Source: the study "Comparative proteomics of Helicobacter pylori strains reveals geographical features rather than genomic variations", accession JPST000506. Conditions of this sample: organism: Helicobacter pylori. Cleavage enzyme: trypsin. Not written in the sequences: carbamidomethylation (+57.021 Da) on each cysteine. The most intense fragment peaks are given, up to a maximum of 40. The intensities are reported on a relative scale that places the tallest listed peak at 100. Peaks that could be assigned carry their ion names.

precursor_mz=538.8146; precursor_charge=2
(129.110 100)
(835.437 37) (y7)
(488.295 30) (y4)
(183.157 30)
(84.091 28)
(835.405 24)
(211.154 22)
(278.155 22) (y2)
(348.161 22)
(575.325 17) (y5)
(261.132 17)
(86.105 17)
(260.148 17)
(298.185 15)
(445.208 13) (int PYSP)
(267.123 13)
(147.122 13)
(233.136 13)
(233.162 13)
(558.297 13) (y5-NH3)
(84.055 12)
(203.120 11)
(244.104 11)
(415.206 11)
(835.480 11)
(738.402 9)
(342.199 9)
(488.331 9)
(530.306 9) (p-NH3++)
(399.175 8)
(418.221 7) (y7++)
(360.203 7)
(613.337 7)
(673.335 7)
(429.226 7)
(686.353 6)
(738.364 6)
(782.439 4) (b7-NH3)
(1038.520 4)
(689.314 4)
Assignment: IKPYSPIMK - 98%
Modified residues: none; Calculated monoisotopic mass: 1075.6100 Da; Mass error: +4.3 ppm; Explained intensity: 24%